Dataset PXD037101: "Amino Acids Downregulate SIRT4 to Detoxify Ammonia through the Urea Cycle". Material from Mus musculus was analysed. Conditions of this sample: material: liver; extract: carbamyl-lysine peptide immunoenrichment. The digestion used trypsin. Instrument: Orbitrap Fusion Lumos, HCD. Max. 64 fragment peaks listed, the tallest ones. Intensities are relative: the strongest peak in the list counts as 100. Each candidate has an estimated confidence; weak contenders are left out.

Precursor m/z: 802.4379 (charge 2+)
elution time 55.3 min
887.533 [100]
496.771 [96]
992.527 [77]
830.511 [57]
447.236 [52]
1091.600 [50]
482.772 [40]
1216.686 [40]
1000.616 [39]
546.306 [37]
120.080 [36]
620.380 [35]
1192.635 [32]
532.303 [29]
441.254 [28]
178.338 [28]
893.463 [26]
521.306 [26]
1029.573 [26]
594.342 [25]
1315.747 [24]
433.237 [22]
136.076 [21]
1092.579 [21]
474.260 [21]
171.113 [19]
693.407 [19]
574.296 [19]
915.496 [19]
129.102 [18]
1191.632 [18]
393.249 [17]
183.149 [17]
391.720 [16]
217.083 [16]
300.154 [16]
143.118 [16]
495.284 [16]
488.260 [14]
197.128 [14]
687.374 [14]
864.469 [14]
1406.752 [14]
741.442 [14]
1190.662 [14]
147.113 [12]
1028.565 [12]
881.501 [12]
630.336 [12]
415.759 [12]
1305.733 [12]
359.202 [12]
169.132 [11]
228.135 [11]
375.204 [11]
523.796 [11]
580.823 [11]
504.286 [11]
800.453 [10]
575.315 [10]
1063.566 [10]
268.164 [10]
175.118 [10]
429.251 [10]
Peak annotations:
175.12 y(1) +R
359.20 y(3) +PS
574.30 y(5) +SQ
687.37 y(6) +L
800.45 y(7) +L
915.50 y(8) +D
1028.57 y(9) +L
1191.63 y(10) +Y
171.11 b(2) +GL
300.15 b(3) +E
143.12 a(2)
136.08 Imm-Y
Top hit: GLELYLDLLSQPSR (confidence 90%)
Mods: none | Formula: C72H118N18O23 | Mass error: -0.3 ppm | Share of listed intensity explained: 12% | Bonds covered: 10 of 13 | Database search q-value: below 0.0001 | From protein: Glutathione S-transferase theta-2 (Gstt2, Q61133) | Residues: 2-15